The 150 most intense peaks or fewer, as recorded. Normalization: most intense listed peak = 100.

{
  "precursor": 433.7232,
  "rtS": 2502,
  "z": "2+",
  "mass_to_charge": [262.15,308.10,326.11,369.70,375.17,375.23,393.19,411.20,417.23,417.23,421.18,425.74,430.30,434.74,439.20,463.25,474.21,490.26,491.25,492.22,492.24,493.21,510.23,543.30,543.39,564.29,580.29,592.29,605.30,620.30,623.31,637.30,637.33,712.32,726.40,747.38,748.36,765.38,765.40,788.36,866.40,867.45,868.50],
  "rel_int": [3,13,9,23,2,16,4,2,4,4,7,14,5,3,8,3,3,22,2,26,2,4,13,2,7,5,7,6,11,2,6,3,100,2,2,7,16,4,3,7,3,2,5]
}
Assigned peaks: 262.15 -> y2; 375.23 -> y3; 490.26 -> y4; 637.33 -> y5; 765.38 -> y6; 605.30 -> b5; 620.30 -> y5-17; 747.38 -> y6-18; 748.36 -> y6-17
Likeliest peptide: TQFDLSR - 0.98
PTMs: none | Monoisotopic mass: 865.4294 Da | Bonds covered: 5 of 6 | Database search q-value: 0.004 | Measured neutral mass: 865.432 Da

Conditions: The peptides come from proteins digested with trypsin. Instrument = timsTOF HT.